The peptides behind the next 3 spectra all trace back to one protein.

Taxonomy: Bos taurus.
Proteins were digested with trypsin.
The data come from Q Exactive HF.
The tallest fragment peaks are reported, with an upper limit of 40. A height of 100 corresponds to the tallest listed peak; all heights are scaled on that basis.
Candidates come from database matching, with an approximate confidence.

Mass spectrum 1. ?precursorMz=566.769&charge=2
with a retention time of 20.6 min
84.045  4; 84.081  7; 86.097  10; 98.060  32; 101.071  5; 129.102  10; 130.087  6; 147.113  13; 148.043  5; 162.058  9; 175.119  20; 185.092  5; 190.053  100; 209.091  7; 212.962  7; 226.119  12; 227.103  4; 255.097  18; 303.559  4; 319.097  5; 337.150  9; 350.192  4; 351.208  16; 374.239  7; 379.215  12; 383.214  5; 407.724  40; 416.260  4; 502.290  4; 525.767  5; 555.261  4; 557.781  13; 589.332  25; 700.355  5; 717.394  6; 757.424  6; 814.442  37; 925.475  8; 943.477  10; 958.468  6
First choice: [+42.0106]-M[+15.9949]EPQSQNLK
Chance of being right: 99%
Ions assigned: 84.045 (imm. E-H2O) | 84.081 (imm. K-NH3) | 86.097 (imm. L/I) | 101.071 (imm. Q) | 129.102 (y1-H2O) | 130.087 (y1-NH3) | 147.113 (y1) | 162.058 (a1) | 190.053 (b1) | 209.091 (internal EP-H2O) | 226.119 (internal PQ) | 227.103 (internal EP) | 255.097 (b2-CH4SO) | 319.097 (b2) | 350.192 (y6-H2O(2+)) | 374.239 (y3) | 407.724 (y7(2+)) | 589.332 (y5) | 700.355 (y6-NH3) | 717.394 (y6) | 814.442 (y7) | 925.475 (y8-H2O) | 943.477 (y8)

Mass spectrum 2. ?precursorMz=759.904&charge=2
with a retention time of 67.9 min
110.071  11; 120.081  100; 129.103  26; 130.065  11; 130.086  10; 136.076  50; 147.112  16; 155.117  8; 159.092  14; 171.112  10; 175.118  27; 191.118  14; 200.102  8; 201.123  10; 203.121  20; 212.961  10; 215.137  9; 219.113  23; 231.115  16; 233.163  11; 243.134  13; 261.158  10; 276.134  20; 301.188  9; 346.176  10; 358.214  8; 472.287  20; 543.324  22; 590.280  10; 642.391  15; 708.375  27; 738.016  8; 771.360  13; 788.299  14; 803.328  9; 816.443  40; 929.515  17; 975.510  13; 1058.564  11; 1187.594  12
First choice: AFLEEIC[+71.0371]VAPSLR
Chance of being right: 99%
Ions assigned: 120.081 (imm. F) | 171.112 (internal VA) | 175.118 (y1) | 191.118 (a2) | 201.123 (internal SL) | 215.137 (internal LE-CO) | 219.113 (b2) | 233.163 (internal FL-CO) | 243.134 (internal LE) | 261.158 (internal FL) | 472.287 (y4) | 543.324 (y5) | 590.280 (b5) | 642.391 (y6) | 816.443 (y7) | 929.515 (y8) | 1058.564 (y9)

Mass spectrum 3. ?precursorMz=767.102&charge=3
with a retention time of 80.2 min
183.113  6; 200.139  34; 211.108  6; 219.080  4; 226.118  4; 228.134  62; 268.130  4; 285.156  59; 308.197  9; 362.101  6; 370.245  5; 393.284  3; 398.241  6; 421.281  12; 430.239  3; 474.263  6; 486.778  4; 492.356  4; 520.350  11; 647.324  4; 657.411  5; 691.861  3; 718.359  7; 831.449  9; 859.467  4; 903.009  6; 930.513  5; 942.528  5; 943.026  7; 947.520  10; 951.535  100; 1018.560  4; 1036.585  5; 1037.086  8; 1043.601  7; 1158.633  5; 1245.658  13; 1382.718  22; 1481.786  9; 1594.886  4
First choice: NLGLPPILVHSDLVLANWATR
Chance of being right: 99%
Ions assigned: 200.139 (a2) | 211.108 (b2-NH3) | 228.134 (b2) | 268.130 (b3-NH3) | 285.156 (b3) | 308.197 (internal LPP) | 370.245 (a4) | 398.241 (b4) | 421.281 (internal LPPI) | 520.350 (internal PPILV) | 647.324 (y5) | 657.411 (internal PPILVH) | 691.861 (y12(2+)) | 718.359 (y6) | 831.449 (y7) | 903.009 (y16(2+)) | 930.513 (y8) | 942.528 (y17-H2O(2+)) | 943.026 (y17-NH3(2+)) | 951.535 (y17(2+)) | 1036.585 (y19(2+)) | 1037.086 (y19(2+) M+1) | 1043.601 (y9) | 1158.633 (y10) | 1245.658 (y11) | 1382.718 (y12) | 1481.786 (y13) | 1594.886 (y14)

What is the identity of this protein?
Indoleamine 2,3-dioxygenase 2 (IDO2, E1BPE1).

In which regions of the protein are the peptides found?
MEPQSQNLK (1-9), NLGLPPILVHSDLVLANWATR (121-141), AFLEEICVAPSLR (306-318).

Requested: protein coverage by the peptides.
Of 407 residues, they cover 43 (11%).